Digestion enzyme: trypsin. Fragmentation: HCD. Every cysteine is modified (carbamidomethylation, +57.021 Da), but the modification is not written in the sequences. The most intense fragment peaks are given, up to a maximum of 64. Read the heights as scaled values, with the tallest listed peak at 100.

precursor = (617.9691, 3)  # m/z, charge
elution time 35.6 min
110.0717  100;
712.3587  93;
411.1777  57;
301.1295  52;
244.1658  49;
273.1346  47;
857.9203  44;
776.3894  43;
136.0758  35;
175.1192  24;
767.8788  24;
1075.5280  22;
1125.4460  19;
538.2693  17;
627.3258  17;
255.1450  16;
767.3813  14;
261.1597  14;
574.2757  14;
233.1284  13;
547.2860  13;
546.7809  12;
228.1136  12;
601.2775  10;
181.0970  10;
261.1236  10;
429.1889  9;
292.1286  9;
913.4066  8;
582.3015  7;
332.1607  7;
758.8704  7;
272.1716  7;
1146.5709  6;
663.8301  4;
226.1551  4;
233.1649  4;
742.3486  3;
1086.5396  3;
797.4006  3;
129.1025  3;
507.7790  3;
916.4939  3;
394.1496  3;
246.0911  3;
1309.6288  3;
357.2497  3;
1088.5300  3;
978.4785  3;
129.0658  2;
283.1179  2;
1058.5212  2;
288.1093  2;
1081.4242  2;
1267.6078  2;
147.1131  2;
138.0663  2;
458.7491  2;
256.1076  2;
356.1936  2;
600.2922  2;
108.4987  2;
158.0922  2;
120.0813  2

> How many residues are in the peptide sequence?
Peptide length = 15 residues.

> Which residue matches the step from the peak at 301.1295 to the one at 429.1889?
Measured gap 128.0594 versus residue mass 128.0586: a match to glutamine (Q).

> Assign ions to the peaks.
175.1192 → y1+ +R
627.3258 → y5+
742.3486 → y6+ +D
546.7809 → y9++ +PPR
582.3015 → y10++ +A
663.8301 → y11++ +Y
712.3587 → y12++ +P
776.3894 → y13++ +Q
857.9203 → y14++ +Y
301.1295 → b2+ +HY
429.1889 → b3+ +Q
158.0922 → y1-NH3+
978.4785 → y8-NH3+
1075.5280 → y9-NH3+
538.2693 → y9-NH3++
1146.5709 → y10-NH3+
1309.6288 → y11-NH3+
767.3813 → y13-H2O++
767.8788 → y13-NH3++
283.1179 → b2-H2O+
411.1777 → b3-H2O+
273.1346 → a2+
233.1284 → internal-PY-CO
261.1236 → internal-PY
292.1286 → internal-YQ
332.1607 → internal-PYA
110.0717 → imm(H)
120.0813 → imm(F)
136.0758 → imm(Y)
547.2860 → y9++ M+1

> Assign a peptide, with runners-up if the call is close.
HYQPYAPPRDFAAYR (secure, 99%)

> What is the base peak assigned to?
At m/z 110.0717: imm(H), corresponding to the immonium ion of histidine.

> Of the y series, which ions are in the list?
y1, y5, y6, y9, y10, y11, y12, y13 and y14.

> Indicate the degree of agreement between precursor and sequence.
Expected m/z 617.9690; deviation +0.1 ppm.